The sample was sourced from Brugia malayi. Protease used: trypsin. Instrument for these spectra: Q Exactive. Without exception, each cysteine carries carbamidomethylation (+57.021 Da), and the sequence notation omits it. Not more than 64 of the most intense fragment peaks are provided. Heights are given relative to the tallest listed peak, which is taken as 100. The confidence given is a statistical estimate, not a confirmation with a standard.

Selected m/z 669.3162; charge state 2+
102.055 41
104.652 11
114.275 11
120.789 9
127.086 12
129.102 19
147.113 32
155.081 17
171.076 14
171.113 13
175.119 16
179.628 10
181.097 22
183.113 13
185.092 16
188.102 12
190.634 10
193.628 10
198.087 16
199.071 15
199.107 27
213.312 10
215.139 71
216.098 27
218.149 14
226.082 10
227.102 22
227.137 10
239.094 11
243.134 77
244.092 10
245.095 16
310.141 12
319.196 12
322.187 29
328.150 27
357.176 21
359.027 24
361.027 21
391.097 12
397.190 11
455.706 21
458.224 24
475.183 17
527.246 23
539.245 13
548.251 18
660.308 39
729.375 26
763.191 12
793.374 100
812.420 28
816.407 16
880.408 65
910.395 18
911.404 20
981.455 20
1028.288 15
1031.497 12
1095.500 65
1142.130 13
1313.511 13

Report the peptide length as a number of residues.
Number of residues: 12.

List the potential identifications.
1. LENTSPM[+15.9949]ETTAK, 99%

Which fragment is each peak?
102.055 -> immonium E, 129.102 -> y1-H2O, 147.113 -> y1, 185.092 -> int. SP, 188.102 -> int. NT-CO, 198.087 -> int. NT-H2O, 215.139 -> a2, 216.098 -> int. NT, 218.149 -> y2, 226.082 -> int. EN-H2O, 243.134 -> b2, 244.092 -> int. EN, 245.095 -> int. PM[+15.9949], 319.196 -> y3, 357.176 -> b3, 397.190 -> y7 2+, 458.224 -> b4, 475.183 -> int. PM[+15.9949]ET, 527.246 -> b5-H2O, 539.245 -> y10-H2O 2+, 548.251 -> y10 2+, 660.308 -> parent-H2O 2+, 729.375 -> y7-CH4SO, 793.374 -> y7, 816.407 -> y8-CH4SO, 880.408 -> y8, 981.455 -> y9, 1031.497 -> y10-CH4SO, 1095.500 -> y10